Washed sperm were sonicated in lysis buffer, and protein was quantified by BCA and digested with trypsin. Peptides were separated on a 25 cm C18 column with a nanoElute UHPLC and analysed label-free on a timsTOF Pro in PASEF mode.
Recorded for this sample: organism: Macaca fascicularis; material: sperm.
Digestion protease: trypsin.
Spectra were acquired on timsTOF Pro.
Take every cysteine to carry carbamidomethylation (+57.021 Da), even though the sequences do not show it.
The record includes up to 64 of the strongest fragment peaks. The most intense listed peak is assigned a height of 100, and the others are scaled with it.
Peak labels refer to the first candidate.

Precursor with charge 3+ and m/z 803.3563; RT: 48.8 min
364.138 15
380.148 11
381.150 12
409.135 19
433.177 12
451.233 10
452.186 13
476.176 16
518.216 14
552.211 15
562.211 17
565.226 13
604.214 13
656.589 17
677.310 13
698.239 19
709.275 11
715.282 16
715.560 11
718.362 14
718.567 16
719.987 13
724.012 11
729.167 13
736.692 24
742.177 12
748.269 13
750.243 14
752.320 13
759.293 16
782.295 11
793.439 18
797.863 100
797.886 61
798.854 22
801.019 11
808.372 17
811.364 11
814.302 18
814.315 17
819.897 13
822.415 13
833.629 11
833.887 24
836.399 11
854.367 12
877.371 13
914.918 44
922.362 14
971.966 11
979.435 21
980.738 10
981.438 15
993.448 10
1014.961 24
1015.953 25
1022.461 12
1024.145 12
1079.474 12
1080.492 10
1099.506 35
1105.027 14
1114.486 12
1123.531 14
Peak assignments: y8 = 993.45; y13(2+) = 797.89; y15(2+) = 914.92; y16(2+) = 979.44; y17(2+) = 1014.96; y18(2+) = 1079.47; y18(3+) = 719.99; b3 = 380.15; b7 = 814.32; y19-17(2+) = 1114.49; b4-18 = 433.18; b5-18 = 562.21
Shortlist:
  YSEAEYAPPMYIAEMEKEEK | 90%
Molecular formula: C107H158N22O37S2
Calculated monoisotopic mass: 2407.0600 Da
Precursor error: -5.4 ppm
Explained intensity: 23%
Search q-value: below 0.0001
Residues the ladder does not order: Y1-S2, Y6-A7, P8-I12, A13-K20